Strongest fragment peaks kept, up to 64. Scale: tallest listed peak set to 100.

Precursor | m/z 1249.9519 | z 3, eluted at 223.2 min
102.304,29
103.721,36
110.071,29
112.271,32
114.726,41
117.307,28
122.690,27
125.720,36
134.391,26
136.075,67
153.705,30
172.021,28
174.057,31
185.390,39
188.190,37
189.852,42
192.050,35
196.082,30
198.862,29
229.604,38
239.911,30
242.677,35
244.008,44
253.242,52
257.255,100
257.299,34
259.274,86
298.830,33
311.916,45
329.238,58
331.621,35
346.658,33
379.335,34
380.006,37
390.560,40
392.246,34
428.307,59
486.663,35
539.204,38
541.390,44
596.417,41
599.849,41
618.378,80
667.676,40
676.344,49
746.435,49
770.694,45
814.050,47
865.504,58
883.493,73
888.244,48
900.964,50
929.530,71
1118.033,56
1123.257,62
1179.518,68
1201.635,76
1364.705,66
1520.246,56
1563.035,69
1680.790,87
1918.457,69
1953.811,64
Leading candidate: [TMT6plex]-VVIC[Carbamidomethyl]LDGSQYAEDAYNWYVQNFHQAGNK[TMT6plex]
Estimated probability: 90%
PTMs: a TMT 6/10/11-plex tag on the N-terminus, carbamidomethylation on C4 and a TMT 6/10/11-plex tag on K28
Error: +3.9 ppm
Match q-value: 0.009
Protein's organism: Mytilus galloprovincialis
Observed mass: 3746.834 Da
Peak identities: 110.07 immonium H, 136.08 immonium Y, 329.24 b1, 428.31 b2, 541.39 b3, 618.38 y4, 746.44 y5, 883.49 y6, 929.53 b6, 1201.64 b9, 1364.71 b10

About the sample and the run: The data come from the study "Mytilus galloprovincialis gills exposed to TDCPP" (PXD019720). Origin (species): Mytilus galloprovincialis. Experimental condition: run type: fraction series; material: gills; mixed conditions: control, solvent control (acetone) and TDCPP 10 µg/L at 7 and 28 days; extract: high pH reversed-phase peptide fraction; fraction: fraction 8. Digestion: trypsin. Run on LTQ Orbitrap Elite.